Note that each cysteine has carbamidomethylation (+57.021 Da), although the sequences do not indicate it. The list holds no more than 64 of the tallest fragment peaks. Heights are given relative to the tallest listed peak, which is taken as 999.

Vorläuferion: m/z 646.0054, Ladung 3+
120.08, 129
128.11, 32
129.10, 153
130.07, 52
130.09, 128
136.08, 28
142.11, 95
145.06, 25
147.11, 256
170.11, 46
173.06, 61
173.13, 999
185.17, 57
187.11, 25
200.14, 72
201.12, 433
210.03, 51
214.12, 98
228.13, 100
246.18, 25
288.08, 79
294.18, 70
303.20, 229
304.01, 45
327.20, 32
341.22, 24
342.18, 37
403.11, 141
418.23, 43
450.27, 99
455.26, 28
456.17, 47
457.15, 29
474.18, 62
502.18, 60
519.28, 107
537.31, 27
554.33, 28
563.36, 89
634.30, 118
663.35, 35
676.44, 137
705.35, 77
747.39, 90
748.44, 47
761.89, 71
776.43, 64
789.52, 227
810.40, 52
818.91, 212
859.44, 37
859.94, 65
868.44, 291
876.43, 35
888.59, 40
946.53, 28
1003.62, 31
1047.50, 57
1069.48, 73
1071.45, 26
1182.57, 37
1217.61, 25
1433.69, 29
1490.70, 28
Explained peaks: no assignments
Best match: unidentified

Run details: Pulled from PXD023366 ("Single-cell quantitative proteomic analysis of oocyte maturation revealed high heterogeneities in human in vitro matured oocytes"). Taxonomy: Homo sapiens. Sample details: material: oocyte (single cell); time: metaphase II; treatment: in vivo maturation. enzyme=trypsin. MS instrument: Q Exactive HF | fragmentation: HCD.